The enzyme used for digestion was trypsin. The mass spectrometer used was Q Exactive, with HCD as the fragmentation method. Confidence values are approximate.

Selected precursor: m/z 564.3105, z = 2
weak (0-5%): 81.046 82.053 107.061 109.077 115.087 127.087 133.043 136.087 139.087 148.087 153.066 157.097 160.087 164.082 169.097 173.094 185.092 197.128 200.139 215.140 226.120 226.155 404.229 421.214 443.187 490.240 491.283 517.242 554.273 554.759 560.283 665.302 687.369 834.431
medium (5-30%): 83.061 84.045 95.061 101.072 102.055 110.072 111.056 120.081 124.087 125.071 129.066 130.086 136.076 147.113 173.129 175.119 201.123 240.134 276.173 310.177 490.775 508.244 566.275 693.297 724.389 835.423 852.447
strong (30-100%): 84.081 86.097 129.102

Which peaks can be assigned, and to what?
imm. E-H2O (84.045), imm. K-NH3 (84.081), imm. L/I (86.097), imm. Q (101.072), imm. E (102.055), imm. F (120.081), y1-H2O (129.102), y1-NH3 (130.086), imm. Y (136.076), y1 (147.113), b2 (276.173), y2 (310.177), b3 (404.229), y8²⁺ (490.775), y6 (724.389), y7-H2O (834.431), y7-NH3 (835.423), y7 (852.447)

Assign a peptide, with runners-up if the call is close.
FKQAETLYK
Estimated probability: 99%
Lower-ranked matches: none

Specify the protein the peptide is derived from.
Kinesin light chain 1 (KLC1, Q07866, Homo sapiens), residues 397 to 405 (shared; other genes: 1).

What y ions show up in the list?
y1, y2, y6, y7 and y8.

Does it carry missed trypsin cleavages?
After K2; 1 in total.